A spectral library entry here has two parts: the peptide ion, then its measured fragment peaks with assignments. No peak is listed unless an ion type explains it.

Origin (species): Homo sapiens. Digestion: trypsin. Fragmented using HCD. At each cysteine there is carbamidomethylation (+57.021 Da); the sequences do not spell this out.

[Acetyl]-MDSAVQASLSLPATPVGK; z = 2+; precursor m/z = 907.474
129.102 4 y1-H2O+
146.063 3 a1+
147.113 4 y1+
174.058 7 b1+
186.123 4 y2-H2O+
204.134 22 y2+
228.134 4 int(VQ)
270.146 5 int(PAT)
289.085 8 b2+
299.171 4 int(AVQ)
348.121 3 a3+
358.106 42 b3-H2O+
373.171 3 int(DSAV)
376.117 14 b3+
400.255 85 y4+
419.159 3 a4+
429.143 82 b4-H2O+
447.154 88 b4+
466.266 4 int(PATPV)
483.292 3 y5-H2O+
501.303 13 y5+
546.223 64 b5+
651.380 8 y7-H2O+
669.393 100 y7+
674.280 10 b6+
727.305 4 b7-H2O+
745.318 48 b7+
782.476 20 y8+
814.336 12 b8-H2O+
832.348 7 b8+
869.509 35 y9+
927.428 6 b9-H2O+
982.593 13 y10+
1069.626 27 y11+
1140.667 20 y12+
1251.703 9 y13-NH3+
Match probability: 99%

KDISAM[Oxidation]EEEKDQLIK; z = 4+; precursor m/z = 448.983
129.104 40 y1-H2O+
130.088 23 y1-NH3+
131.083 7 int(SA-CO)
147.114 37 y1+
159.078 6 int(SA)
201.125 22 int(IS)
244.131 12 b2+
260.199 19 y2+
331.665 5 b6++
357.217 16 b3+
373.283 9 y3+
426.239 26 b4-H2O+
428.255 17 y7-H2O++
432.985 18 precursor-CH4SO++++
433.235 23 precursor-CH4SO++++ isotope
437.263 7 y7++
444.250 15 b4+
484.320 8 y4-NH3+
487.292 6 a5+
492.776 25 y8-H2O++
497.277 19 b5-H2O+
501.344 10 y4+
501.783 7 y8++
515.288 100 b5+
557.298 47 y9-H2O++
566.304 26 y9++
607.826 8 y10-CH4SO++
616.374 15 y5+
639.821 19 y10++
662.324 6 b6+
744.473 8 y6+
Match probability: 99%

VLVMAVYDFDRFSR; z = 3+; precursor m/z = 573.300
120.082 3 imm. F
136.077 6 imm. Y
175.091 1 int(MA-CO)
175.120 7 y1+
185.166 66 a2+
203.087 5 int(MA)
203.123 10 int(VM-CO)
213.161 51 b2+
231.118 6 int(VM)
262.154 1 y2+
283.166 6 y4++
302.155 14 int(VMA)
312.230 8 b3+
401.225 1 int(VMAV)
409.223 5 y3+
414.213 23 y6++
471.728 2 y7++
553.262 7 y8++
565.325 10 y4+
602.795 15 y9++
638.313 45 y10++
703.834 74 y11++
753.368 100 y12++
809.909 11 y13++
810.407 17 y13++ isotope
827.417 2 y6+
925.421 5 y7-NH3+
1088.494 7 y8-NH3+
1258.606 2 y10-NH3+
Match probability: 99%